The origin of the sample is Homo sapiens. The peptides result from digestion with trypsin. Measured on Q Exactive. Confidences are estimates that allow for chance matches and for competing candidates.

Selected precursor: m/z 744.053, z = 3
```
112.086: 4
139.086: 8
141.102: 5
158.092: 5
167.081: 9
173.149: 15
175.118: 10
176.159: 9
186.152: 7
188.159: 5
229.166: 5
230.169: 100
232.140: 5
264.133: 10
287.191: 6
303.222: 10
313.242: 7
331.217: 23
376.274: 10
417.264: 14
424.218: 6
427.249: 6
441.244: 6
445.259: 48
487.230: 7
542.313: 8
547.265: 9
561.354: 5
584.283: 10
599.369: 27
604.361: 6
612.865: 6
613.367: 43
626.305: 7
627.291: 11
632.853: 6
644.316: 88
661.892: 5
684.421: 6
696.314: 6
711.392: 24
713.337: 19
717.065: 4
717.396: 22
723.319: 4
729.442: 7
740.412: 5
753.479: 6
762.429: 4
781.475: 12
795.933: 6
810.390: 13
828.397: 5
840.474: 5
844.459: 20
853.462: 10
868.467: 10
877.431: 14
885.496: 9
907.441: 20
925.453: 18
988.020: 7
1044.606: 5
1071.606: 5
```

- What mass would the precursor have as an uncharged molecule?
  Mass (neutral) 2229.137 Da, computed as (m/z − 1.00728) × 3.

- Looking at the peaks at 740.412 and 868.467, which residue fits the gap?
  gap=128.055; residue=glutamine (Q); residue mass=128.059

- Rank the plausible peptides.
  (+229.16)-TNPPTQK(+229.16)PPS(+79.97)PPMSGR
P(correct): 99%

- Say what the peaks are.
  112.09 Imm-R-NH3
158.09 y1-NH3
175.12 y1
230.17 whole tag
232.14 y2
303.22 a1
331.22 b1
417.26 a2
424.22 int PPTQ
427.25 b2-H2O
445.26 b2
542.31 b3
547.27 y5
604.36 b7-H2O^2
613.37 b7^2
626.31 y6-H2O
627.29 y6-NH3
632.85 y10-H3PO4^2
644.32 y6
661.89 b8^2
684.42 int PTQK(+229.16)
711.39 precursor-H3PO4^3
713.34 y7-H3PO4
740.41 b5
781.48 int PPTQK(+229.16)
795.93 y13-H3PO4^2
810.39 y8-H3PO4
840.47 a6
844.46 y14-H3PO4^2
868.47 b6
907.44 y9-H3PO4

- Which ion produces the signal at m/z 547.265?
  m/z 547.265 is assigned as y5, that is, the last 5 residues (PMSGR), charge 1+.

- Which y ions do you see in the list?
  y1, y2, y5 and y6.

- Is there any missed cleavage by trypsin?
  The peptide contains none.